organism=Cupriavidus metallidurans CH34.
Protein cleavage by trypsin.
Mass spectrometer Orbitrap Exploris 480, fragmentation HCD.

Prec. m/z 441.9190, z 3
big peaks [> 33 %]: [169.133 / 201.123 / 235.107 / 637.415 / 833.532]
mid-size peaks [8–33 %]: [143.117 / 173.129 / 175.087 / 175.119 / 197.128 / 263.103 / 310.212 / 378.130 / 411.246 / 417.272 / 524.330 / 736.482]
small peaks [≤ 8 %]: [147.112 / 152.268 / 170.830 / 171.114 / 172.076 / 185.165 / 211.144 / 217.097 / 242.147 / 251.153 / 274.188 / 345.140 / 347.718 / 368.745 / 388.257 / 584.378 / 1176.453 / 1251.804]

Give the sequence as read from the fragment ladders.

At charge 3+, a precursor m/z of 441.9190 gives a neutral mass of 1322.735 Da.

From the C-terminus, the y series, with water plus one proton (19.018) as its origin:
y1 175.119: +156.101 = R
y2 274.188: +99.069 = V
y3 411.246: +137.058 = H
y4 524.330: +113.084 = L/I
y5 637.415: +113.085 = L/I
y6 736.482: +99.067 = V
y7 833.532: +97.050 = P
Taking the last y ion from MH+ leaves 490.21 = a gap that this step does not resolve

With a proton (1.007) as the starting point, the b ladder from the N-terminus reads:
b2 263.103: +262.096 = possibly D + F, or M + M
b3 378.130: +115.027 = D

Between the cleavages of b 378.130 and y 833.532, by the precursor mass: 113.09 = L/I

Result: [262.096 Da]DLPVLLHVR, incomplete where a mass is shown. Each L may be isoleucine.

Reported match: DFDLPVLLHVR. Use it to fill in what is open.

262.096: DF, 262.095 by calculation
Calculated mass 1322.735 Da; observed 1322.735 Da.

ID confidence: 99%
Annotation: 175.12 is y1; 274.19 is y2; 411.25 is y3; 524.33 is y4; 637.42 is y5; 736.48 is y6; 368.75 is y6++; 833.53 is y7; 417.27 is y7++; 263.10 is b2; 378.13 is b3; 235.11 is a2; 169.13 is internal PV-CO; 197.13 is internal PV; 211.14 is internal LP; 310.21 is internal LPV